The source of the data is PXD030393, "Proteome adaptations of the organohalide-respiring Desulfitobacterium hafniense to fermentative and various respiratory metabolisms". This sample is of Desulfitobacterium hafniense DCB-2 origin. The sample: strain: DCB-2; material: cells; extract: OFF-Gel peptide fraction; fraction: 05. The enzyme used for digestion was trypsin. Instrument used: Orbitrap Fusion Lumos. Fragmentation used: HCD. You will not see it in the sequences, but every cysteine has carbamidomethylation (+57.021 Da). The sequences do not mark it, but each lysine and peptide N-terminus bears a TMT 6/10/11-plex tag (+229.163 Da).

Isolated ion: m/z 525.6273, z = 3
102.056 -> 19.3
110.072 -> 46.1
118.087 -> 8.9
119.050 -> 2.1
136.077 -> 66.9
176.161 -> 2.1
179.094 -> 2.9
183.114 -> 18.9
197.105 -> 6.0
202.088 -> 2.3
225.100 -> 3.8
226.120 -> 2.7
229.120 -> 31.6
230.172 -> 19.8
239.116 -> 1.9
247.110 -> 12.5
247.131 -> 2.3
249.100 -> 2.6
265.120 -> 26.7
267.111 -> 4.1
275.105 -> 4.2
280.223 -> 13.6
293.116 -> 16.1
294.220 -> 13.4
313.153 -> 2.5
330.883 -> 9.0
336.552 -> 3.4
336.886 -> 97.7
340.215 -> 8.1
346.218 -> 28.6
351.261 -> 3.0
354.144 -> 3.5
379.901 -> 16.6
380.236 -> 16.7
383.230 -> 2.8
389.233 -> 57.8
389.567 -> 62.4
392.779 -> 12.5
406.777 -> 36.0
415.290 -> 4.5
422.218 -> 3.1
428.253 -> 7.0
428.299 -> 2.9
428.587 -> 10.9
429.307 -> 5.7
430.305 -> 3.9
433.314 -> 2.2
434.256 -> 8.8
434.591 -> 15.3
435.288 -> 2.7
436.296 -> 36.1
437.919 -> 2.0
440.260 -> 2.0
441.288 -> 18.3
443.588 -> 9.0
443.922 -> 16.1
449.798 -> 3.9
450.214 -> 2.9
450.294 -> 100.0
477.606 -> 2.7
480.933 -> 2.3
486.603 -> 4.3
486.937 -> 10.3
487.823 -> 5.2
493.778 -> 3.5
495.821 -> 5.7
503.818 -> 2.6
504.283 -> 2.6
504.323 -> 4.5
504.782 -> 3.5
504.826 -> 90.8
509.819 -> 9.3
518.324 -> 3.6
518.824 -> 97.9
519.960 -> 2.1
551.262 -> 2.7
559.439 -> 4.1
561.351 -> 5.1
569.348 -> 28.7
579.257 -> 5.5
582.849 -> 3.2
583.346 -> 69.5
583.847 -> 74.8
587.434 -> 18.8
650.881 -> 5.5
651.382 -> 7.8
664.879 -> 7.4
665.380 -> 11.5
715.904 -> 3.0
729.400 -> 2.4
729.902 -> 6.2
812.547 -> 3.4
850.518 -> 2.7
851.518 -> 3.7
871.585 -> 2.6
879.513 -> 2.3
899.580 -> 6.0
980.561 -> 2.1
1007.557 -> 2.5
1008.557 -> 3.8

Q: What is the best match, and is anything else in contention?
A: KPQSHEYEV
Match confidence: secure, 99%
Next best: none found

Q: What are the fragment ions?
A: y1 at 118.087, y2 at 247.131, b1 at 587.434, b1 2+ at 294.220, b3 at 812.547, b3 2+ at 406.777, b4 at 899.580, b4 2+ at 450.294, b5 2+ at 518.824, b6 2+ at 583.346, b7 2+ at 664.879, b8 2+ at 729.400, y2-H2O at 229.120, b4-H2O 2+ at 441.288, b5-H2O 2+ at 509.819, a1 at 559.439, a4 at 871.585, int. PQS at 313.153, int. SHE at 354.144, int. PQSH at 450.214, int. PQSHE at 579.257, imm E at 102.056, imm H at 110.072, imm Y at 136.077, cleaved tag at 230.172, b6 2+ 13C at 583.847, b7 2+ 13C at 665.380

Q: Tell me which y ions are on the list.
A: y1 and y2.